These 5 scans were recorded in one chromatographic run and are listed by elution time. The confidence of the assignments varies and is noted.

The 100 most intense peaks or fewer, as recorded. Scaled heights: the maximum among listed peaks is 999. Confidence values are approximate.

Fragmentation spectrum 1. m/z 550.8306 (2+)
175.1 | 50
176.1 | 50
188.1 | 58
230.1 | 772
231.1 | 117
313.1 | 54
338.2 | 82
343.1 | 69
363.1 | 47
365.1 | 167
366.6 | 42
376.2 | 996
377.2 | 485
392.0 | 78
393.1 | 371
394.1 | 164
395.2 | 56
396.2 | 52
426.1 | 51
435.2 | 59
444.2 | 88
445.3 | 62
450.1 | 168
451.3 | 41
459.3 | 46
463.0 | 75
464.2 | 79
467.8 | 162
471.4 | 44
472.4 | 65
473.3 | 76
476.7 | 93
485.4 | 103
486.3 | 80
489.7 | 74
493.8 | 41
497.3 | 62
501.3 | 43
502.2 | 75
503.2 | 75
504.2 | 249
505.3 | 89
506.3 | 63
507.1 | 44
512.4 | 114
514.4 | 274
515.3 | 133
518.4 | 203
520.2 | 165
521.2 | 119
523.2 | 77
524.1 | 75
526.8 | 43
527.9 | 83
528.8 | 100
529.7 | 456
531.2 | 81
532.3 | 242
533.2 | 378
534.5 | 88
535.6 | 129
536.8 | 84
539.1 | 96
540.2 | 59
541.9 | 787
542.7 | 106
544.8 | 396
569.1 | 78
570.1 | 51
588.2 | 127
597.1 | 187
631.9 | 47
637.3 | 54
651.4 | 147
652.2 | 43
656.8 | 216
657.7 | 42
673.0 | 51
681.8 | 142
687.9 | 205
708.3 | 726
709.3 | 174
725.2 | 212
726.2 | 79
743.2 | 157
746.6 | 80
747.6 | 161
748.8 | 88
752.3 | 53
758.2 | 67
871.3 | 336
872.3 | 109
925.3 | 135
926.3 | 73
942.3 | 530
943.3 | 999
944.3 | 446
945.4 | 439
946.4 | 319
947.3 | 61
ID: [Acetyl]-MNRAPLK[TMT6plex] (confidence 0.35)
Ion assignments: 376.2 y_1+; 444.2 b_3+; 725.2 b_6+; 471.4 y_2-H2O+; 472.4 y_2-NH3+; 426.1 b_3-H2O+; 497.3 b_4-H2O+; 541.9 parent-H2O++; 726.2 b_6+ isotope

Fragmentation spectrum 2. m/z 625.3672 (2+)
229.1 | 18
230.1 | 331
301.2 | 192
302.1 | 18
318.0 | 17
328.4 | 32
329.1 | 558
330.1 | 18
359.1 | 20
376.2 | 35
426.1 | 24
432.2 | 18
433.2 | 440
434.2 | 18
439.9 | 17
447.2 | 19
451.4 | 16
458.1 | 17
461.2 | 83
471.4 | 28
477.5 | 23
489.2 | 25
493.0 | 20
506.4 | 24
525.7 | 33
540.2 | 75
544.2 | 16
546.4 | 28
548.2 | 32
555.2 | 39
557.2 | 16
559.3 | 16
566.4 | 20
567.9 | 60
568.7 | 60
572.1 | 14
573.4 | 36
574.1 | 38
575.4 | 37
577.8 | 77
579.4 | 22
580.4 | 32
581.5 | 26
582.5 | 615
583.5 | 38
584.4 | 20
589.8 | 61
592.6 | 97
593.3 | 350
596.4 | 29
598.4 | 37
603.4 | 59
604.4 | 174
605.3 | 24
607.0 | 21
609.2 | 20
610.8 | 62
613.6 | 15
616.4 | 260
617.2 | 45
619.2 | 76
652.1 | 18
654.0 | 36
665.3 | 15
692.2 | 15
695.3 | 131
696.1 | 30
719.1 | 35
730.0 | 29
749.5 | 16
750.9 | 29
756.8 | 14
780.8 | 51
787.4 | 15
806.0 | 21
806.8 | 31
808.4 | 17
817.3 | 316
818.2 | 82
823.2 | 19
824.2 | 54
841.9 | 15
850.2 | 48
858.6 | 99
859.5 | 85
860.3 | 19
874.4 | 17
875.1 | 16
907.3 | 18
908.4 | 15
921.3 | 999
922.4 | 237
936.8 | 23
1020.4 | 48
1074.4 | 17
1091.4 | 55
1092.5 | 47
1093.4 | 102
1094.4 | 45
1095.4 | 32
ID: [TMT6plex]-VPEFDGK[TMT6plex] (confidence 0.70)
Ion assignments: 376.2 y_1+; 433.2 y_2+; 548.2 y_3+; 695.3 y_4+; 921.3 y_6+; 461.2 y_6++; 329.1 b_1+; 426.1 b_2+; 555.2 b_3+; 817.3 b_5+; 359.1 y_1-NH3+; 301.2 a_1+; 616.4 parent-H2O++; 434.2 y_2+ isotope; 696.1 y_4+ isotope; 818.2 b_5+ isotope; 922.4 y_6+ isotope

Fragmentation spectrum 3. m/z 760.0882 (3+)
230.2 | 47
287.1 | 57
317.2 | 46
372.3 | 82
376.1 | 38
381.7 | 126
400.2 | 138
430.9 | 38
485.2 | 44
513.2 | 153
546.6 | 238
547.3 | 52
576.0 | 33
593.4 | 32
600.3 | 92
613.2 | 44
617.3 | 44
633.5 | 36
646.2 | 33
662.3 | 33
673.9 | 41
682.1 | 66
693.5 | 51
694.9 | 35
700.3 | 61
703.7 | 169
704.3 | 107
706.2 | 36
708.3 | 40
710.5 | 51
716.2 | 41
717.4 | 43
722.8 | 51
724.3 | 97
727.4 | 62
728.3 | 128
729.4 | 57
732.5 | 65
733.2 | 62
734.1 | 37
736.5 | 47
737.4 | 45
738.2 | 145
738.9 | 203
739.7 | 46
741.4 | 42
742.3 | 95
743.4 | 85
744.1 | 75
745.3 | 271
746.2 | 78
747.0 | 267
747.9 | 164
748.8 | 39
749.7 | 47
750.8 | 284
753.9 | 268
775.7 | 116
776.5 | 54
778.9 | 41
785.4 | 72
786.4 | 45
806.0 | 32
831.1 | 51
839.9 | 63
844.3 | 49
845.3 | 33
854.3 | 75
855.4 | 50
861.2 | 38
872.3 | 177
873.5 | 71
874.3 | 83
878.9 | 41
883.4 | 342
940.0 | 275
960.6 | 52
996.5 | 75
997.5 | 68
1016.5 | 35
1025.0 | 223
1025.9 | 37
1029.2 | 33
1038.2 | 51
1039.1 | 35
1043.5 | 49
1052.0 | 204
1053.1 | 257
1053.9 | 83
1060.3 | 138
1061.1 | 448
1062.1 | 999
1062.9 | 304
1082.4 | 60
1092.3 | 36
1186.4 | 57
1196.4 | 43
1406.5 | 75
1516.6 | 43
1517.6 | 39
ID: no peptide assigned

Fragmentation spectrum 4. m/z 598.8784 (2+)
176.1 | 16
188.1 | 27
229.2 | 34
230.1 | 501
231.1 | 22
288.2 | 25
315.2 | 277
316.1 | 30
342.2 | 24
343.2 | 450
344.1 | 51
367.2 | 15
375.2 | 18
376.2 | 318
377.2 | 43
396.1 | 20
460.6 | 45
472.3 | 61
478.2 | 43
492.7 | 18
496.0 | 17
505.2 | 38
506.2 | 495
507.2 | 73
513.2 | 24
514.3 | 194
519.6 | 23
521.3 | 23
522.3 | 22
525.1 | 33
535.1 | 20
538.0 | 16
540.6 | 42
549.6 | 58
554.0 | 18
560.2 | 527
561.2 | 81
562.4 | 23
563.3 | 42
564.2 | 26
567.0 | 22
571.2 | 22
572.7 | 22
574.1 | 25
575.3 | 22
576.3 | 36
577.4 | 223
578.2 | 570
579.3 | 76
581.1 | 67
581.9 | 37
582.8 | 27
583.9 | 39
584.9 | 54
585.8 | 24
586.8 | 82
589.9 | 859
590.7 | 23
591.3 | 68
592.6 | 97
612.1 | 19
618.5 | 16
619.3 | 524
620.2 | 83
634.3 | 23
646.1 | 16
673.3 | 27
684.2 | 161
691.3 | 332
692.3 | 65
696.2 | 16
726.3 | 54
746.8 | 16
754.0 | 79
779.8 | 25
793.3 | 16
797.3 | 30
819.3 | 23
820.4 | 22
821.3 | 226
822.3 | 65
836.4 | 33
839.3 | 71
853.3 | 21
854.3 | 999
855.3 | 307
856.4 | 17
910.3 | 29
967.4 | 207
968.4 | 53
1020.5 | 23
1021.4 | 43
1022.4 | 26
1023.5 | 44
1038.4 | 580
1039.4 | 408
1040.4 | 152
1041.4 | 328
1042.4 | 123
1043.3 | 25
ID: not identified

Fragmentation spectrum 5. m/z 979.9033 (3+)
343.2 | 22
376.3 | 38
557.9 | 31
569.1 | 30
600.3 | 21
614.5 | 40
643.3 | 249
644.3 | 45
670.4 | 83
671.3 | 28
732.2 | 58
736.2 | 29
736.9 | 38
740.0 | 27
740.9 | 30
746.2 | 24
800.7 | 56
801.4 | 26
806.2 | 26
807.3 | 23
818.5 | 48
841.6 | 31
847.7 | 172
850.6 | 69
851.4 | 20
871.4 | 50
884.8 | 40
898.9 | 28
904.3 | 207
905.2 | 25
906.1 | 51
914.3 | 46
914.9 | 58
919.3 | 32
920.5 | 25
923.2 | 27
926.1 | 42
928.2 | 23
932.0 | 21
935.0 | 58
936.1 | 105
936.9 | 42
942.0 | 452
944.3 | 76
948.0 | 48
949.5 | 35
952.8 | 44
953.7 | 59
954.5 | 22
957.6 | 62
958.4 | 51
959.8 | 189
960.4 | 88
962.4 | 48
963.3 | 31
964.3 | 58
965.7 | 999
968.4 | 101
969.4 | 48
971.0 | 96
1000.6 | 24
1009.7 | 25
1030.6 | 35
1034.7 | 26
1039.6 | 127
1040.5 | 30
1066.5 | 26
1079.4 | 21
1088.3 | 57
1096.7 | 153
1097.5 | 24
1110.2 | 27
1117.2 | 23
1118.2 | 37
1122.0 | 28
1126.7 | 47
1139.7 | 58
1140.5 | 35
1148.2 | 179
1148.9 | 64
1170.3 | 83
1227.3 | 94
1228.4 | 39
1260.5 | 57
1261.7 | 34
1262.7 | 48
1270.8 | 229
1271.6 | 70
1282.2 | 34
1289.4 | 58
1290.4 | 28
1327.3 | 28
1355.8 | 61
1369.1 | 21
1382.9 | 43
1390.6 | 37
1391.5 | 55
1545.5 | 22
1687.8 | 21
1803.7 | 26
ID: no peptide assigned

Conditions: Origin (species): Homo sapiens. Proteomes of 54 non-small cell lung cancer cell lines, classed by measured migration speed, were profiled to find genes whose expression differs between fast- and slow-migrating cells. Cell lines were multiplexed with TMT10plex together with a pooled reference, and each plex was fractionated before LC-MS. Protease for the digest: trypsin. Instrument used: Orbitrap Fusion Lumos. Fragmentation used: CID. Low-resolution MS/MS; allow 0.5 m/z on fragment masses.